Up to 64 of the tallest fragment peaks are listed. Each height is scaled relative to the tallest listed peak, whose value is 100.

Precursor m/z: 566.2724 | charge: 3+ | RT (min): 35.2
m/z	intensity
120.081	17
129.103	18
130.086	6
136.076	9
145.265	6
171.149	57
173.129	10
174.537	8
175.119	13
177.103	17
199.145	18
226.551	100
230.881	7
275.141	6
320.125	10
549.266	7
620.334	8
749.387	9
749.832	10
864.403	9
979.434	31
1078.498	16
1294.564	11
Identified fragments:
  120.081 F immonium
  171.149 a2
  175.119 y1
  199.145 b2
  320.125 int. GFD
  620.334 y5
  749.387 y6
  749.832 y13²⁺
  864.403 y7
  979.434 y8
  1078.498 y9
  1294.564 y11
Proposed peptide: VVGFDTVDDESKTER (confidence 99%)
Mods: none
Error: +0.1 ppm
Explained intensity: 52%
Bond coverage: 8 of 14
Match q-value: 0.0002
Order not fixed by the main ion series: G3-F4, D5-T6, S11-E14

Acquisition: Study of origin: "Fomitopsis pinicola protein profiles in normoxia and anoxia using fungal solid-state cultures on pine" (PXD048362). The specimen is from Fomitopsis pinicola. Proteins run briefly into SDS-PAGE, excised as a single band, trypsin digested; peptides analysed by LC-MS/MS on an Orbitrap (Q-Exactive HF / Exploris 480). Enzyme: trypsin. The instrument was Orbitrap Exploris 480.